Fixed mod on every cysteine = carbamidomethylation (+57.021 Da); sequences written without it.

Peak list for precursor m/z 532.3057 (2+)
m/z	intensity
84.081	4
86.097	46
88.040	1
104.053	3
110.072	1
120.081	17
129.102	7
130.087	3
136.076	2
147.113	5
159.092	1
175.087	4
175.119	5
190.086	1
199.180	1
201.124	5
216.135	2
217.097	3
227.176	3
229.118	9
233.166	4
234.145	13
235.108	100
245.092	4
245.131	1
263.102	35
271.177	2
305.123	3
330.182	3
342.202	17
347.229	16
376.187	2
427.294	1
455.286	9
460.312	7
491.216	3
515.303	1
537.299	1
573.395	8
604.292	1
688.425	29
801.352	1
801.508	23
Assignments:
147.113: y1 +K
234.145: y2 +S
347.229: y3 +L
460.312: y4 +I
573.395: y5 +I
688.425: y6 +D
801.508: y7 +I
263.102: b2 +DF
376.187: b3 +I
491.216: b4 +D
604.292: b5 +I
129.102: y1-H2O
130.087: y1-NH3
216.135: y2-H2O
245.092: b2-H2O
88.040: a1
235.108: a2
199.180: internal II-CO
201.124: internal LS
227.176: internal II
229.118: internal ID
342.202: internal IDI
427.294: internal IILS
455.286: internal IDII
84.081: imm(K-NH3)
86.097: imm(L/I)
120.081: imm(F)
What it could be:
1. DFIDIILSK (very high)
Formula: C50H82N10O15; Explained intensity: 91%; Protein match: OBG-type G domain-containing protein (PSYICH_LOCUS5300, A0A9P0CIM3); Location: 17-25; Neutral mass: 1062.597 Da; Order taken from the database: D1-F2

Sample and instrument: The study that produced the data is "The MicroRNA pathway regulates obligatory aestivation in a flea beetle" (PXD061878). Organism: Psylliodes chrysocephalus. Sample conditions: material: whole body, adult females (pool of 4). The digest was prepared with trypsin. Instrument: Q Exactive (fragmentation by HCD).